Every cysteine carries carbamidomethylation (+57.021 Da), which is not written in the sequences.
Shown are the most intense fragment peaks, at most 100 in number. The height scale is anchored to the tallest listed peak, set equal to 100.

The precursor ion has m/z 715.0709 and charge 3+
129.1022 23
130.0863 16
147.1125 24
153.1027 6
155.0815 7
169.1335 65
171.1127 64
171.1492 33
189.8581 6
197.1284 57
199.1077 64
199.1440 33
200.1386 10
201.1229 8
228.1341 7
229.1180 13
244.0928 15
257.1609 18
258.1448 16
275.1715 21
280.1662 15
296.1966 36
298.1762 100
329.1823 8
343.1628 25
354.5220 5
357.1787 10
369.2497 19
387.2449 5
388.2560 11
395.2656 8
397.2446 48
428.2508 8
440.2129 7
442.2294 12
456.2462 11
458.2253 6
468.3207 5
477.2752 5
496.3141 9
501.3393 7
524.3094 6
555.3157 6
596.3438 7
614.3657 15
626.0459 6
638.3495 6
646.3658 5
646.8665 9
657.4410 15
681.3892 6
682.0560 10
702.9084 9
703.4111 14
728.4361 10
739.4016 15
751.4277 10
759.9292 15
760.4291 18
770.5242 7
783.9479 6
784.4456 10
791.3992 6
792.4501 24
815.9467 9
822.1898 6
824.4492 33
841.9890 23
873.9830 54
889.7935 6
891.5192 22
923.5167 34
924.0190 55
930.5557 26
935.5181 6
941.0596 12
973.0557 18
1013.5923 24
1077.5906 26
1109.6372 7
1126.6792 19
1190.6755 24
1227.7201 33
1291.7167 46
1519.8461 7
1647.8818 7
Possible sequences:
- TPVVVENITLM(ox)CLRILQK (confidence 99%)
PTMs: oxidation on M11 | Elemental formula: C94H167N25O27S2 | Calculated monoisotopic mass: 2142.1905 Da | Intensity explained: 90% | Cleavages seen: 17 of 17 | Measured neutral mass: 2142.191 Da | Order not shown by the fragments: none
Peak labels:
- b3, 298.1762
- int(PV-28), 169.1335
- a2, 171.1127
- b2, 199.1077
- int(PV), 197.1284
- y15(2+)+i, 924.0190
- y14(2+), 873.9830
- b4, 397.2446
- y10, 1291.7167
- int(PVV), 296.1966
- y15(2+), 923.5167
- y10-64, 1227.7201
- int(VV), 199.1440
- int(VV-28), 171.1492
- y13(2+), 824.4492
- y7, 930.5557
- y8, 1077.5906
- int(VEN), 343.1628
- y1, 147.1125
- y9, 1190.6755
- y13-64(2+), 792.4501
- y8-64, 1013.5923
- y1-18, 129.1022
- y14-64(2+), 841.9890
- y15-64(2+), 891.5192
- y2, 275.1715
- a4, 369.2497
- y9-64, 1126.6792
- y12(2+)+i, 760.4291
- y2-18, 257.1609
- y16(2+), 973.0557
- y1-17, 130.0863
- y2-17, 258.1448
- y12(2+), 759.9292
- y5, 657.4410
- y10-64(2+), 614.3657
- b7, 739.4016
- b3-18, 280.1662
- int(EN), 244.0928
- y11(2+)+i, 703.4111
- int(VE), 229.1180
- y16-64(2+), 941.0596
- int(VVEN), 442.2294
- y3, 388.2560
- int(VENI), 456.2462
- int(ENI), 357.1787
- int(NI-28), 200.1386
- y11(2+), 702.9084
- b5, 496.3141
- int(NIT), 329.1823
- int(VE-28), 201.1229
- int(PVVV), 395.2656
- y6, 770.5242
- y4, 501.3393
- int(NI), 228.1341
- y13, 1647.8818
- int(PVVVEN), 638.3495
- b9-18, 935.5181
- int(ENIT), 458.2253
- y17(3+), 681.3892
- int(PVVVE), 524.3094
- a5, 468.3207
- y10(2+), 646.3658

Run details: The peptides come from proteins digested with trypsin. Note that the data were acquired on Orbitrap Exploris 480 with HCD fragmentation.